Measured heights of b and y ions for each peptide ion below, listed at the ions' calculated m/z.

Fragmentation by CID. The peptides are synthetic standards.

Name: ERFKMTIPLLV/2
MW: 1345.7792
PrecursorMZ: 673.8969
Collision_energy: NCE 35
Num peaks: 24
231.170 6 y2
286.151 1 b2
344.254 2 y3
397.205 1 b6 2+
433.219 1 b3
441.307 54 y4
453.747 1 b7 2+
502.273 4 b8 2+
554.391 4 y5
558.815 47 b9 2+
561.314 6 b4
609.376 17 y10 2+
615.357 79 b10 2+
655.439 14 y6
692.355 5 b5
786.479 1 y7
793.403 4 b6
906.487 100 b7
914.574 1 y8
1003.539 2 b8
1061.643 1 y9
1116.623 8 b9
1217.744 1 y10
1229.708 1 b10

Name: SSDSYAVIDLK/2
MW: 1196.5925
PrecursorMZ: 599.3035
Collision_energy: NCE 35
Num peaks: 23
175.071 4 b2
260.197 19 y2
290.098 8 b3
294.192 1 y5 2+
375.224 60 y3
377.130 16 b4
411.242 1 y7 2+
454.758 1 y8 2+
488.308 76 y4
512.271 10 y9 2+
540.194 30 b5
555.787 3 y10 2+
587.376 42 y5
611.231 12 b6
658.413 100 y6
710.299 36 b7
821.477 48 y7
823.383 38 b8
908.509 31 y8
938.410 17 b9
1023.536 49 y9
1051.494 10 b10
1110.568 1 y10

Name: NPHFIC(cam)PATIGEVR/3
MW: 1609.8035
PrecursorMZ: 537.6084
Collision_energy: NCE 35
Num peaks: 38
175.085 3 b3 2+
175.119 3 y1
202.119 1 y3 2+
212.103 3 b2
274.187 5 y2
287.171 5 y5 2+
305.161 1 b5 2+
337.695 6 y6 2+
349.162 1 b3
373.214 1 y7 2+
385.176 26 b6 2+
403.230 7 y3
421.740 26 y8 2+
433.703 5 b7 2+
460.251 67 y4
469.221 60 b8 2+
496.230 6 b4
501.755 14 y9 2+
519.745 100 b9 2+
558.298 4 y10 2+
573.336 27 y5
576.287 28 b10 2+
604.798 8 b11 2+
609.314 7 b5
631.832 3 y11 2+
669.319 7 b12 2+
674.383 35 y6
700.361 12 y12 2+
718.853 4 b13 2+
745.420 3 y7
748.888 3 y13 2+
769.345 12 b6
842.473 10 y8
866.398 1 b7
937.435 5 b8
1002.504 1 y9
1038.483 3 b9
1115.588 1 y10

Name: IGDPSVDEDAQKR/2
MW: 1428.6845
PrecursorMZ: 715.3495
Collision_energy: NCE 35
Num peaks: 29
286.140 1 b3
303.214 1 y2
373.693 1 y6 2+
383.193 1 b4
431.207 1 y7 2+
431.272 1 y3
470.225 1 b5
480.741 2 y8 2+
502.310 6 y4
524.257 3 y9 2+
569.293 4 b6
572.783 100 y10 2+
617.337 4 y5
628.294 1 b12 2+
630.297 6 y11 2+
658.807 5 y12 2+
684.320 4 b7
746.379 9 y6
813.362 1 b8
861.406 15 y7
928.389 2 b9
960.474 4 y8
999.427 1 b10
1047.506 3 y9
1127.485 1 b11
1144.559 3 y10
1255.580 1 b12
1259.586 1 y11
1316.608 1 y12

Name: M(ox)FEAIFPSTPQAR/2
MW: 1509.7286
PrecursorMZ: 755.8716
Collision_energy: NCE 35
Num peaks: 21
246.156 2 y2
295.111 1 b2
330.177 2 y6 2+
424.154 96 b3
452.238 3 y8 2+
471.267 3 y4
495.191 4 b4
544.298 53 y10 2+
572.315 6 y5
608.275 20 b5
659.347 6 y6
682.354 12 y12 2+
903.468 3 y8
939.428 5 b8
1040.476 10 b9
1087.589 100 y10
1137.529 1 b10
1216.632 6 y11
1265.587 1 b11
1336.624 6 b12
1363.700 5 y12